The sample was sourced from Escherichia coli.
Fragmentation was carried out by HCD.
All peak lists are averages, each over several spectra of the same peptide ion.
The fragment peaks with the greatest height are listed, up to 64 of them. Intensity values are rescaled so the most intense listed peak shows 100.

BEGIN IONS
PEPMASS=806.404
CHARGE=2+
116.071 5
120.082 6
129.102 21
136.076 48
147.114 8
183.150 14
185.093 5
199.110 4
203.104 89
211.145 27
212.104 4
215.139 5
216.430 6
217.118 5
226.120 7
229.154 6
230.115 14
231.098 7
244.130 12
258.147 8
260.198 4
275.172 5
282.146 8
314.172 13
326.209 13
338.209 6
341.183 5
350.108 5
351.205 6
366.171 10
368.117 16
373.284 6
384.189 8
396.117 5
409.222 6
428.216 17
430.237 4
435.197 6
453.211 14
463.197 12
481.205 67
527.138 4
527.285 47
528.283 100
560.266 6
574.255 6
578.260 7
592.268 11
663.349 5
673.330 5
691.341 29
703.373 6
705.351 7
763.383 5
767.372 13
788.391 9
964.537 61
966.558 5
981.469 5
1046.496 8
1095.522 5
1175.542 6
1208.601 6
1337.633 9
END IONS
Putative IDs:
#1 E[-18.0106]ILVEHYDNIEQK (90%)
Modifications: cyclisation to pyroglutamate on E1 | Share of listed intensity explained: 15% | Cleavages seen: 9 of 12 | Source protein: Proline/betaine transporter (proP, P0C0L7) | Protein's organism: Escherichia coli | Order not shown by the fragments: E1-L3, Y7-D8
Fragment ions:
136.08	imm. Y
129.10	y1-H2O
1337.63	b11
1046.50	y8
258.15	y2-NH3
147.11	y1
1175.54	y9
338.21	b3
1208.60	b10
703.37	b6
275.17	y2
1095.52	b9
981.47	b8